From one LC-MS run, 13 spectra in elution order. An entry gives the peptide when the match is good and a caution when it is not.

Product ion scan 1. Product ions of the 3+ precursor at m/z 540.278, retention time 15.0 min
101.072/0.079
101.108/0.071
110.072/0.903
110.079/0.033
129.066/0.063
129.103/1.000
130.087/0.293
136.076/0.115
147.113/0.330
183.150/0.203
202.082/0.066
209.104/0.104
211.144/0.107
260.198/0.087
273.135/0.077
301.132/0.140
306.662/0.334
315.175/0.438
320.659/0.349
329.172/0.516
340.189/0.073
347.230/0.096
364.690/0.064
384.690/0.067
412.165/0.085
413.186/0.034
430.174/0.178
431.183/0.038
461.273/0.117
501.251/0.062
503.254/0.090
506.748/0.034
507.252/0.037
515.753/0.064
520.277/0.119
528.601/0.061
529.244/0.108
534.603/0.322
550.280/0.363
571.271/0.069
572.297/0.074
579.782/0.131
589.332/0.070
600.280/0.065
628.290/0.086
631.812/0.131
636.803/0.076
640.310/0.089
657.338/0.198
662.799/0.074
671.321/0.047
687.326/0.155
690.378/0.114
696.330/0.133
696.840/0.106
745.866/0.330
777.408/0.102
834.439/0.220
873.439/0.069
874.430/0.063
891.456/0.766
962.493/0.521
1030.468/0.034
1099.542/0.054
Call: KVEYHAGGSTQNSIK
Estimated probability: 0.99
Mods: none | Residues the ladder does not order: none
Matched peaks:
ion	m/z
y1	147.113
y2	260.198
y3	347.230
y4	461.273
y5	589.332
y6	690.378
y7	777.408
y8	834.439
y9	891.456
y10	962.493
y11 2+	550.280
y12 2+	631.812
y13 2+	696.330
y14 2+	745.866
b4	520.277
b5	657.338
b5 2+	329.172
b6 2+	364.690
b10 2+	515.753
b11 2+	579.782
b12 2+	636.803
y1-H2O	129.103
y1-NH3	130.087
y9-H2O	873.439
y9-NH3	874.430
y13-H2O 2+	687.326
b2-NH3	211.144
b3-NH3	340.189
b4-NH3	503.254
b5-NH3	640.310
b5-NH3 2+	320.659
b7-NH3 2+	384.690
b10-H2O 2+	506.748
b11-NH3 2+	571.271
b12-NH3 2+	628.290
b13-H2O 2+	671.321
a1	101.108
precursor-NH3 3+	534.603
int AG	129.066
int NS	202.082
int HA	209.104
int YH-CO	273.135
int YH	301.132
int EYH-H2O	412.165
int EYH	430.174
int VEYH	529.244
imm(Q)	101.072
imm(H)	110.072
imm(Y)	136.076
b10-H2O 2+ 13C	507.252

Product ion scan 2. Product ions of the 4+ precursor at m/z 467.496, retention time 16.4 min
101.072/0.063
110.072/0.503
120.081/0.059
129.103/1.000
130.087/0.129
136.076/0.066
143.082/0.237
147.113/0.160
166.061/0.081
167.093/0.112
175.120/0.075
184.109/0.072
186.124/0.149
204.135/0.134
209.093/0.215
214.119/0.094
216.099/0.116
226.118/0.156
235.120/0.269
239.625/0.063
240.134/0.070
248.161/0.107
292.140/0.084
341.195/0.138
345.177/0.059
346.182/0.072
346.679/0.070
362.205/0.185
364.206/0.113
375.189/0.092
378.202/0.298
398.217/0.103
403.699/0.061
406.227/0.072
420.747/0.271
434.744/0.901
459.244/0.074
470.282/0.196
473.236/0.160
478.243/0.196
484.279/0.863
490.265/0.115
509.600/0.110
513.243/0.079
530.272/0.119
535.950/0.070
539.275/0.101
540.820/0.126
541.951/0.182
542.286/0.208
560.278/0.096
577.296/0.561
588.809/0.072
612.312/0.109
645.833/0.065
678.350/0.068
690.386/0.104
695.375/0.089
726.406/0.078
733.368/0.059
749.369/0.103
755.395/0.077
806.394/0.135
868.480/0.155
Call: DKPHVNVGTIGHVDH(cam)GK
Estimated probability: 0.60
Other possibilities: DKPHVNVGTIGHVD(cam)HGK, 0.15; other, 0.25
The peaks do not settle the modification site.
Matched peaks, assuming the first:
ion	m/z
y1	147.113
y2	204.135
y3	398.217
y4	513.243
y5	612.312
y6	749.369
y6 2+	375.189
y7	806.394
y7 2+	403.699
y10 2+	539.275
y11 2+	588.809
y12 2+	645.833
y14 3+	509.600
y15 3+	541.951
b4	478.243
b4 2+	239.625
b6 2+	346.182
y1-H2O	129.103
y1-NH3	130.087
y2-H2O	186.124
y10-H2O 2+	530.272
b2-H2O	226.118
imm(H)	110.072
y15 3+ 13C	542.286

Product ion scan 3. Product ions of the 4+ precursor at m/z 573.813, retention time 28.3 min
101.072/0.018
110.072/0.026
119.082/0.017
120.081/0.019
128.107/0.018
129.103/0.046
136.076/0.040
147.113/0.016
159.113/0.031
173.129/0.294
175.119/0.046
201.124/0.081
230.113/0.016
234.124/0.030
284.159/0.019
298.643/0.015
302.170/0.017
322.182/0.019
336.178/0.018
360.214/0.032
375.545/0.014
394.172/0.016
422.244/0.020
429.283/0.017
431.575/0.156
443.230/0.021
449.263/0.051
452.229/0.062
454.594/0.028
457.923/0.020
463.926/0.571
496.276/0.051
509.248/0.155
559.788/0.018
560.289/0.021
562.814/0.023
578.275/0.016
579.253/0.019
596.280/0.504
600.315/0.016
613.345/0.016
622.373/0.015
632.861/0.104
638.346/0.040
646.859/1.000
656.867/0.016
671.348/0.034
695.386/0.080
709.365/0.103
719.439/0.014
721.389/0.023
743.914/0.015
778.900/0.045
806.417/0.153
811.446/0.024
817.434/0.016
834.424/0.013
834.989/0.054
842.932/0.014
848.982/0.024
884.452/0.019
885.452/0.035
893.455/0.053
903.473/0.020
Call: KRE(cam)EAPSLRPAPPPISGGGYR
Estimated probability: 0.30
Other possibilities: KREE(cam)APSLRPAPPPISGGGYR, 0.30; (cam)-KREEAPSLRPAPPPISGGGYR, 0.10; other, 0.30
The peaks do not settle the modification site.
Matched peaks, assuming the first:
ion	m/z
y1	175.119
y4	452.229
y5	509.248
y6	596.280
y6 2+	298.643
y7	709.365
y8	806.417
y9	903.473
y16 2+	811.446
b4	600.315
b5	671.348
b5 2+	336.178
b9 2+	562.814
b9 3+	375.545
b11 2+	646.859
b11 3+	431.575
b12 2+	695.386
b12 3+	463.926
b13 2+	743.914
b13 3+	496.276
b15 2+	848.982
y6-H2O	578.275
y6-NH3	579.253
y9-H2O	885.452
y9-H2O 2+	443.230
b11-NH3 2+	638.346
int SL-CO	173.129
int SL	201.124
int PSLRPA	622.373
imm(Y)	136.076

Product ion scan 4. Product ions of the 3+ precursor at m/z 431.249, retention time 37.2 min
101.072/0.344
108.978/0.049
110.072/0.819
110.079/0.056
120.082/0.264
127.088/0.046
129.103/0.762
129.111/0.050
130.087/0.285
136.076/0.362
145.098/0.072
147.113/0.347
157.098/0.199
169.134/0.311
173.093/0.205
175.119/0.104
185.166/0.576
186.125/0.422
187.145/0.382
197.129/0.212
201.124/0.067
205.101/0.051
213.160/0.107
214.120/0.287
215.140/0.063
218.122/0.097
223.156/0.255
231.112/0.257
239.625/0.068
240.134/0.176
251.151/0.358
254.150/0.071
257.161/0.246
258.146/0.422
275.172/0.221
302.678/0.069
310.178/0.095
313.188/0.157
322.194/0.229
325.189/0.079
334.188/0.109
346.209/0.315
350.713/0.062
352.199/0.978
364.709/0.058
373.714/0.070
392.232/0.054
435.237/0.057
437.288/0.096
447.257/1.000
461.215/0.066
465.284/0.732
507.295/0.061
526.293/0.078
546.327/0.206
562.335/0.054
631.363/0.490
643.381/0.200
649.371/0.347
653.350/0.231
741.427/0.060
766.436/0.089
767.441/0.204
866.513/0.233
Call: TIHLPSPVTAQK
Estimated probability: 0.99
Mods: none | Residues the ladder does not order: T1-I2
Matched peaks:
ion	m/z
y1	147.113
y2	275.172
y3	346.209
y4	447.257
y5	546.327
y6	643.381
y6 2+	322.194
b2	215.140
b3	352.199
b4	465.284
b5	562.335
b6	649.371
b6 2+	325.189
b7 2+	373.714
y1-H2O	129.103
y1-NH3	130.087
y2-H2O	257.161
y2-NH3	258.146
y6-H2O 2+	313.188
b2-H2O	197.129
b3-H2O	334.188
b6-H2O	631.363
b7-H2O 2+	364.709
a2	187.145
a4	437.288
int TA-CO	145.098
int TA	173.093
int VT	201.124
int IH-CO	223.156
int IH	251.151
int HLPS	435.237
imm(Q)	101.072
imm(H)	110.072

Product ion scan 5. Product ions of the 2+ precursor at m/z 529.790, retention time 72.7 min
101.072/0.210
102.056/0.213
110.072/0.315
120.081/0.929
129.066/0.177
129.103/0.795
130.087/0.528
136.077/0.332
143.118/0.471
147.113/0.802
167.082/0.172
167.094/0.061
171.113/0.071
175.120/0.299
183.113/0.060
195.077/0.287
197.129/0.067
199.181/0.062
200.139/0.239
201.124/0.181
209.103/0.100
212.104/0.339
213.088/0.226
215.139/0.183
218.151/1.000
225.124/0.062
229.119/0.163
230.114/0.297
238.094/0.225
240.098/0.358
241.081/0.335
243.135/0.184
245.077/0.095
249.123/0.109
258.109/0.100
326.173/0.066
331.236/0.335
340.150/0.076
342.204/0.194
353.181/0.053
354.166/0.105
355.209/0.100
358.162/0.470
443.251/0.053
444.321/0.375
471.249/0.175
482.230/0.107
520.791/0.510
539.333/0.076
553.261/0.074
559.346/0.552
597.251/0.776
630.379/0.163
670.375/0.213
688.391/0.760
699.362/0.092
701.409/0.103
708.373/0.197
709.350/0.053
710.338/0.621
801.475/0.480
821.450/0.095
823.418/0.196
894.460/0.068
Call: QELEDLLAK
Estimated probability: 0.99
Mods: none | Residues the ladder does not order: Q1-E2
Matched peaks:
ion	m/z
y1	147.113
y2	218.151
y3	331.236
y4	444.321
y5	559.346
y6	688.391
y7	801.475
b2	258.109
y1-H2O	129.103
y1-NH3	130.087
y2-H2O	200.139
y2-NH3	201.124
y6-H2O	670.375
b2-H2O	240.098
b2-NH3	241.081
b3-H2O	353.181
b3-NH3	354.166
b4-H2O	482.230
b5-H2O	597.251
b6-H2O	710.338
b7-H2O	823.418
b8-H2O	894.460
a1	101.072
a2	230.114
precursor-H2O 2+	520.791
int EL-CO	215.139
int EL-H2O	225.124
int DL	229.119
int EL	243.135
int ED	245.077
int LED-H2O	340.150
int DLL	342.204
int LED	358.162
int LEDL	471.249
imm(E)	102.056

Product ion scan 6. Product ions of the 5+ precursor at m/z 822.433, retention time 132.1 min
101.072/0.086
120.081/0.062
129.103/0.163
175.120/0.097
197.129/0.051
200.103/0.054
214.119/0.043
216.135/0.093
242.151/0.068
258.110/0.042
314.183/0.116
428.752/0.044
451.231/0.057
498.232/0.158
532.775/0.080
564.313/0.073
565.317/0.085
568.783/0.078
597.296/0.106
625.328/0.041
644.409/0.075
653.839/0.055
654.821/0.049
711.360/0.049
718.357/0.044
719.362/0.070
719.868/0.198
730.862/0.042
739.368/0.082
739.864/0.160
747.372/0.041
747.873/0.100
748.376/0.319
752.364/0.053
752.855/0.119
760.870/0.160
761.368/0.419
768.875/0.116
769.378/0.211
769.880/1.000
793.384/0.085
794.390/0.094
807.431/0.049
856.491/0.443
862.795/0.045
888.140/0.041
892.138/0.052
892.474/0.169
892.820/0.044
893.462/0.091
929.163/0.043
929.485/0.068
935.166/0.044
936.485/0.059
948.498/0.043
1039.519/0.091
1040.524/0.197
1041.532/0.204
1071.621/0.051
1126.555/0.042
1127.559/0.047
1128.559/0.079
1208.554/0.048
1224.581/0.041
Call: KLH(cam)EEEIQELQAQIQEQHVQIDVDVSKPDLTAALR
Estimated probability: 0.30
Other possibilities: KLHE(cam)EEIQELQAQIQEQHVQIDVDVSKPDLTAALR, 0.05; other, 0.65
The peaks do not settle the modification site.
Matched peaks, assuming the first:
ion	m/z
y1	175.120
y6	644.409
y8	856.491
y8 2+	428.752
y10	1071.621
y24 3+	892.138
b4	565.317
b7	936.485
b8 2+	532.775
b9 2+	597.296
b10 2+	653.839
b17 3+	711.360
b15-NH3 2+	929.485
b18-NH3 2+	1126.555
imm(Q)	101.072

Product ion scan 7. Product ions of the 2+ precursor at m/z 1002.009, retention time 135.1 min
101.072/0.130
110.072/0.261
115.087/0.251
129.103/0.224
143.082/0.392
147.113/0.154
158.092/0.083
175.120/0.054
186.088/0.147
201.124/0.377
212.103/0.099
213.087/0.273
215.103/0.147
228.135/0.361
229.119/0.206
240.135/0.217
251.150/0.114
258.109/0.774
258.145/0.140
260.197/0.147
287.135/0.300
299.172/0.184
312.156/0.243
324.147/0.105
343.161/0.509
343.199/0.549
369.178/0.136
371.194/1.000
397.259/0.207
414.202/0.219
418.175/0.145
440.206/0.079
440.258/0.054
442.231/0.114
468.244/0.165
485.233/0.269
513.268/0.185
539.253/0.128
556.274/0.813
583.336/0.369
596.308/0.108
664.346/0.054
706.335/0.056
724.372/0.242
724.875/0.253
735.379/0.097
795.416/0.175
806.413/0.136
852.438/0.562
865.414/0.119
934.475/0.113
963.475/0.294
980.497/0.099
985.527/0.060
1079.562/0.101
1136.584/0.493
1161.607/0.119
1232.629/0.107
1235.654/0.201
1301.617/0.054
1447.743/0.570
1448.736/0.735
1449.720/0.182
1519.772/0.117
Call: (carb)-VDINAPDVGVQGPDWHLK
Estimated probability: 0.90
Mods: carbamylation on the N-terminus | Residues the ladder does not order: P6-D7, P13-D14
Matched peaks:
ion	m/z
y1	147.113
y2	260.197
y3	397.259
y4	583.336
y6	795.416
y7	852.438
y8	980.497
y9	1079.562
y10	1136.584
y11	1235.654
y13	1447.743
y13 2+	724.372
b1	143.082
b2	258.109
b3	371.194
b4	485.233
b5	556.274
y1-H2O	129.103
y8-NH3	963.475
a1	115.087
a3	343.199
int NA-CO	158.092
int NA	186.088
int DI-CO	201.124
int PD	213.087
int DV	215.103
int IN	228.135
int DI	229.119
int HL	251.150
int INA	299.172
int PDV	312.156
int WH	324.147
int DIN	343.161
int PDVG	369.178
int DINA	414.202
int PDVGV	468.244
int PDVGVQ	596.308
imm(Q)	101.072
imm(H)	110.072
y13 2+ 13C	724.875
y13 13C	1448.736

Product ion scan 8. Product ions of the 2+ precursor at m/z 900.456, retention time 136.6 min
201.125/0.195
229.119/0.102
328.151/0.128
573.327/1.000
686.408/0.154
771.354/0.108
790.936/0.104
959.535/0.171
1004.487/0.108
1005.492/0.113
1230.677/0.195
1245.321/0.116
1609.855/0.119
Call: VEDPETGLC(cam)LLPLTDK
Estimated probability: 0.90
Mods: carbamidomethylation on C9 | Residues the ladder does not order: V1-E2, D3-E5, T6-L8, C9-L10, P12-K16
Matched peaks:
ion	m/z
y5	573.327
y6	686.408
y8	959.535
y11	1230.677
b2	229.119
a2	201.125
int PET	328.151

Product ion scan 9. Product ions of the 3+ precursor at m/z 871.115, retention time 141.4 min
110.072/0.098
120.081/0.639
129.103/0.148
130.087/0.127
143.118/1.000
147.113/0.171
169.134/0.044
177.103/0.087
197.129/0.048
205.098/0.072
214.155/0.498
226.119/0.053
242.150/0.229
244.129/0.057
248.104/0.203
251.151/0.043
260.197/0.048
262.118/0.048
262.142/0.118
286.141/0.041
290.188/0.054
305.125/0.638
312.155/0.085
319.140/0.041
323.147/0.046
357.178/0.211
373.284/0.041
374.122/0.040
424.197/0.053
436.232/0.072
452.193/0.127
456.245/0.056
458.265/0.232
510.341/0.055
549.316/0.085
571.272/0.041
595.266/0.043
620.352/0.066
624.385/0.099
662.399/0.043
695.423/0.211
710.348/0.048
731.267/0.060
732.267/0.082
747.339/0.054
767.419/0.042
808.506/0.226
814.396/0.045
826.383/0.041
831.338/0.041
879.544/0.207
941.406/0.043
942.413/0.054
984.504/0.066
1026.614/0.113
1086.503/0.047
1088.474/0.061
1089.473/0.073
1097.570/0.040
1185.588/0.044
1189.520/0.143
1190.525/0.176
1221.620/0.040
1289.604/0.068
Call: (cam)-LADVDKDGLLDDEEFALANHLIK
Estimated probability: 0.65
Other possibilities: other, 0.35
Matched peaks:
ion	m/z
y1	147.113
y2	260.197
y3	373.284
y4	510.341
y5	624.385
y6	695.423
y7	808.506
y8	879.544
y9	1026.614
y21 2+	1185.588
b2	242.150
b3	357.178
b4	456.245
b5	571.272
b7	814.396
b9	984.504
y1-H2O	129.103
y1-NH3	130.087
a1	143.118
a2	214.155
int DK	244.129
int HL	251.151
int ADV	286.141
int ANH	323.147
int DEE	374.122
int LANH	436.232
imm(H)	110.072
imm(F)	120.081

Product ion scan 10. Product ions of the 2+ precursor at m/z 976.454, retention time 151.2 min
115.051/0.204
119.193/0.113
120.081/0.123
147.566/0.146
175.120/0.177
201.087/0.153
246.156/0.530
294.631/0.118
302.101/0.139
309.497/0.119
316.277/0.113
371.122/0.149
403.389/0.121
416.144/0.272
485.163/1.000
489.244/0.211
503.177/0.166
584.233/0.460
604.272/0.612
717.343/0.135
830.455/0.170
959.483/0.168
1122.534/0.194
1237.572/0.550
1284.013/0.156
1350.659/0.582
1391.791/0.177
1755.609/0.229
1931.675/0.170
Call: (carb)-AEDGSVIDYELIDQDAR
Estimated probability: 0.80
Other possibilities: other, 0.20
Matched peaks:
ion	m/z
y1	175.120
y2	246.156
y4	489.244
y5	604.272
y8	959.483
y9	1122.534
y10	1237.572
y11	1350.659
b1	115.051
b4	416.144
b5	503.177
b5-H2O	485.163
b6-H2O	584.233
int EDG	302.101

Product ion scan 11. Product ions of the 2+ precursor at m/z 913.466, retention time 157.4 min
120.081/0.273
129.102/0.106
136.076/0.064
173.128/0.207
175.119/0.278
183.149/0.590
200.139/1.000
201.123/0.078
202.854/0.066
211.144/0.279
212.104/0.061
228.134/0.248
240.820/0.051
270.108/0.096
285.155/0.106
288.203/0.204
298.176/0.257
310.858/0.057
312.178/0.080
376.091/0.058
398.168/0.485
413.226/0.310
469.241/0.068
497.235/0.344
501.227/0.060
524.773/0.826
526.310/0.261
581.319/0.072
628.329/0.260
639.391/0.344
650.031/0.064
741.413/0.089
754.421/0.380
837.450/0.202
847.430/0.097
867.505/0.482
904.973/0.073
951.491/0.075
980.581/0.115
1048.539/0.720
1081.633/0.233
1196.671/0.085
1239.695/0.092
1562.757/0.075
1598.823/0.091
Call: (cam)-GLGTDEDTIIDIITHR
Estimated probability: 0.70
Other possibilities: other, 0.30
Matched peaks:
ion	m/z
y1	175.119
y2	312.178
y3	413.226
y4	526.310
y5	639.391
y6	754.421
y7	867.505
y8	980.581
y9	1081.633
y10	1196.671
y14	1598.823
b2	228.134
b3	285.155
b5	501.227
y15-H2O 2+	847.430
a2	200.139

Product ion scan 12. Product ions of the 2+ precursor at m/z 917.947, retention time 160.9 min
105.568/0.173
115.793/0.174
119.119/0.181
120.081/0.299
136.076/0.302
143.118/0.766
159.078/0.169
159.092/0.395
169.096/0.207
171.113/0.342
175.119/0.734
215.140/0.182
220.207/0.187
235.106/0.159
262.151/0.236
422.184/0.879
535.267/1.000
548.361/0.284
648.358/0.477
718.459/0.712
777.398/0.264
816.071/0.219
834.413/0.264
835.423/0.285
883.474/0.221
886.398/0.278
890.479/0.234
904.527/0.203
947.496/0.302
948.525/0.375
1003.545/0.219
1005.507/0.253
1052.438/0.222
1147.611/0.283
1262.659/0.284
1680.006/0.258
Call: GLGTDEDSLIE(cam)IIC(cam)SR
Estimated probability: 0.60
Other possibilities: GLGTDED(cam)SLIEIIC(cam)SR, 0.05; other, 0.35
The peaks do not settle the modification site.
Matched peaks, assuming the first:
ion	m/z
y1	175.119
y2	262.151
y3	422.184
y4	535.267
y5	648.358
y6	834.413
y7	947.496
y9	1147.611
y10	1262.659
b2	171.113
a2	143.118
int GT	159.078

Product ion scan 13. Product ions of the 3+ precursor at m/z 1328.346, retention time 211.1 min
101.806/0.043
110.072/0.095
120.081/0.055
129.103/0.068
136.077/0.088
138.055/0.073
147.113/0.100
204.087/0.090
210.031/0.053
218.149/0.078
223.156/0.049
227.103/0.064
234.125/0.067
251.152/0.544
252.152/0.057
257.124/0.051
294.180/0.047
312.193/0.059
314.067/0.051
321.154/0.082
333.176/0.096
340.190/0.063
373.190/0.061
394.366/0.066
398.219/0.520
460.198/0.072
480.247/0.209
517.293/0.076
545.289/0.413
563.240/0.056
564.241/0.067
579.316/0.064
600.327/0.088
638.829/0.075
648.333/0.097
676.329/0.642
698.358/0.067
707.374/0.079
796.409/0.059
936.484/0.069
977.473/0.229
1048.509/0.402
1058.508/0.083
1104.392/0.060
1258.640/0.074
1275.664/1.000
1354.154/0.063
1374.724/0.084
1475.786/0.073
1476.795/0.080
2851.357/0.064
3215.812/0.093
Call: LHFFMPGFAPLTSRGSQQYRALTVPELTQQVFDAK isolated at M+2
Estimated probability: 0.30
Other possibilities: LHFFMPGFAPLTSRGSQ(deam)QYRALTVPELTQQVFDAK isolated at M+1, 0.30; LHFFMPGFAPLTSRGSQQ(deam)YRALTVPELTQQVFDAK isolated at M+1, 0.30
The 1 Da shift has two readings: isotope or deamidation.
Matched peaks, assuming the first:
ion	m/z
y1	147.113
y2	218.149
y3	333.176
y4	480.247
y5	579.316
y6	707.374
y8	936.484
y11	1275.664
y12	1374.724
y13	1475.786
b2	251.152
b3	398.219
b4	545.289
b5	676.329
b8	977.473
b9	1048.509
b11	1258.640
y1-H2O	129.103
a2	223.156
a4	517.293
a5	648.333
int PE	227.103
int QQ	257.124
int PLT-H2O	294.180
int PLT	312.193
int PEL	340.190
int PGFA	373.190
imm(H)	110.072
imm(F)	120.081
imm(Y)	136.077
y13 13C	1476.795

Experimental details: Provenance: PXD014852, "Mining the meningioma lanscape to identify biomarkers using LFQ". Source organism: Homo sapiens. Sample details: material: brain tumor tissue; clinical group: meningioma. Proteins were cut into peptides with trypsin. The spectra come from Q Exactive, and fragmentation was by HCD.